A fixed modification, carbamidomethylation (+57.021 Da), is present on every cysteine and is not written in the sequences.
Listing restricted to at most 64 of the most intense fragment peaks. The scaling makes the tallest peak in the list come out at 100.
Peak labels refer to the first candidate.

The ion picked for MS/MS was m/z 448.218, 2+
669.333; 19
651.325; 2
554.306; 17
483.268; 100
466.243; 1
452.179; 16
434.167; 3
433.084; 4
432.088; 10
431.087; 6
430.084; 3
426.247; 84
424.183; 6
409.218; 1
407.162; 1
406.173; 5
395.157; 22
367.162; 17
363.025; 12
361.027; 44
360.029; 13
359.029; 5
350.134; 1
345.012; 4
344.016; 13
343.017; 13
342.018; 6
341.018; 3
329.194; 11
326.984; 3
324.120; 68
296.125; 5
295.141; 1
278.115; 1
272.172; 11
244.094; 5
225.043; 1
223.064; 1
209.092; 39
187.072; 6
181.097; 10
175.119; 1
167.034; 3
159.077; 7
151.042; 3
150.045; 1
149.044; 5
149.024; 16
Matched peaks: 175.119 = y1 +R; 272.172 = y2 +P; 329.194 = y3 +G; 426.247 = y4 +P; 483.268 = y5 +G; 554.306 = y6 +A; 669.333 = y7 +D; 409.218 = y4-NH3; 466.243 = y5-NH3; 651.325 = y7-H2O; 209.092 = b2-H2O; 324.120 = b3-H2O; 395.157 = b4-H2O; 452.179 = b5-H2O; 159.077 = internal-DA-CO; 187.072 = internal-DA; 244.094 = internal-DAG
Ranked matches: {"EPDAGPGPR": "secure"}
Chemical formula: C37H58N12O14; Monoisotopic mass: 894.4195 Da; Bonds covered: 7 of 8; Source protein: Protein unc-119 homolog A (UNC119, Q13432); Species: Homo sapiens; Measured neutral mass: 894.421 Da; Stretches of unproven order: E1-P2

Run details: Species of origin: Homo sapiens. Fragmentation type: HCD.